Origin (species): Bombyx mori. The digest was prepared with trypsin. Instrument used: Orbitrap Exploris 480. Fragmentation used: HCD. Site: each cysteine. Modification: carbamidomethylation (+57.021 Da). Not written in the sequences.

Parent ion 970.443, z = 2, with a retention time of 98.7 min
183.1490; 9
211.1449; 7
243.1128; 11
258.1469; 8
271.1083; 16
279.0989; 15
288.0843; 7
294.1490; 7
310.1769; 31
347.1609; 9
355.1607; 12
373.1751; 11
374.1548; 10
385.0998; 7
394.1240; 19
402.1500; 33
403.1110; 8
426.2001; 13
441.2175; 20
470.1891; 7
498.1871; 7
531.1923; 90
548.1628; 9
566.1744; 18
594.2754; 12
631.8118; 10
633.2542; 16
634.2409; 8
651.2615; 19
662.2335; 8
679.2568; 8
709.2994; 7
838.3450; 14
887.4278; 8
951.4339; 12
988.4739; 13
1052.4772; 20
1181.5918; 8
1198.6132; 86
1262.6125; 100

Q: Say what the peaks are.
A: y2 +M(ox)K at 294.1490, y4 +NW at 594.2754, y5 +D at 709.2994, y6 +E at 838.3450, y7 +L at 951.4339, y8 +T at 1052.4772, y10 +PL at 1262.6125, y10^2+ at 631.8118, b2 +YD at 279.0989, b3 +D at 394.1240, y7-64 at 887.4278, y8-64 at 988.4739, y10-64 at 1198.6132, b5-17 at 548.1628

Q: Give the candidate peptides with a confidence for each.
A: YDDNGIPLTLEDNWM(ox)K
ID confidence: near certain
Alternative assignments: n/a

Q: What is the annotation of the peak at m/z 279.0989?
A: The peak at m/z 279.0989 is assigned to b2, which represents the first 2 residues (YD), charge 1+.

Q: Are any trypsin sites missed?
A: The peptide contains none.

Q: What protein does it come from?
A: Sex-specific storage-protein 2 (SP2, P20613), residues 533 to 548 (other genes whose proteins hold it: 1).